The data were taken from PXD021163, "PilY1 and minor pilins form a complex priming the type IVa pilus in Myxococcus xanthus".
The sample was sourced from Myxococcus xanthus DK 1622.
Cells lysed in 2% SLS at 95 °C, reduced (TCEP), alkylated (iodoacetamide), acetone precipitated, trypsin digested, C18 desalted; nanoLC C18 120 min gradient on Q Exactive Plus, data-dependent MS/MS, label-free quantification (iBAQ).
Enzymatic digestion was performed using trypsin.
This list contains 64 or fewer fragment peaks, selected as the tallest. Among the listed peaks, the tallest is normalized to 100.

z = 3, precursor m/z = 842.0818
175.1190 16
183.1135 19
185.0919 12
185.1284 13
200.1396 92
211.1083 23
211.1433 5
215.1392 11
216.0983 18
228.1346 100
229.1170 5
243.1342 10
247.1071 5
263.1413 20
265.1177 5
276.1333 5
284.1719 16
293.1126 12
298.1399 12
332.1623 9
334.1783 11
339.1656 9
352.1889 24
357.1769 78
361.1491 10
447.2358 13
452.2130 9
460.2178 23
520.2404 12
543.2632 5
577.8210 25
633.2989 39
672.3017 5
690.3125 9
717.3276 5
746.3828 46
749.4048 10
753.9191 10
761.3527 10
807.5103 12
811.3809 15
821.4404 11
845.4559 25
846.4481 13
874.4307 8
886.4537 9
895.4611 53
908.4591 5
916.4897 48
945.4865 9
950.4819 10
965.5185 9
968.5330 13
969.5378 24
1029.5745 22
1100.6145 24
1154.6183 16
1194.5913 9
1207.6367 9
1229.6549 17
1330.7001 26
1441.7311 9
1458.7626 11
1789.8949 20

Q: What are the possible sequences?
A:
* NLEYSQPSFQTEALAVLGEYHK [99%]

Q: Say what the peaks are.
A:
m/z 284.1719: y2 +HK
m/z 447.2358: y3 +Y
m/z 633.2989: y5 +GE
m/z 746.3828: y6 +L
m/z 845.4559: y7 +V
m/z 916.4897: y8 +A
m/z 1029.5745: y9 +L
m/z 1100.6145: y10 +A
m/z 1229.6549: y11 +E
m/z 1330.7001: y12 +T
m/z 1458.7626: y13 +Q
m/z 895.4611: y16++ +PSF
m/z 228.1346: b2 +NL
m/z 357.1769: b3 +E
m/z 520.2404: b4 +Y
m/z 1441.7311: y13-NH3
m/z 886.4537: y16-H2O++
m/z 950.4819: y17-H2O++
m/z 211.1083: b2-NH3
m/z 339.1656: b3-H2O
m/z 717.3276: b6-H2O
m/z 200.1396: a2
m/z 185.0919: int(PS)
m/z 185.1284: int(AL)
m/z 215.1392: int(LE-CO)
m/z 216.0983: int(SQ)
m/z 243.1342: int(LE)
m/z 265.1177: int(EY-CO)
m/z 276.1333: int(FQ)
m/z 293.1126: int(EY)
m/z 332.1623: int(PSF)
m/z 460.2178: int(QPSF)
m/z 690.3125: int(PSFQTE)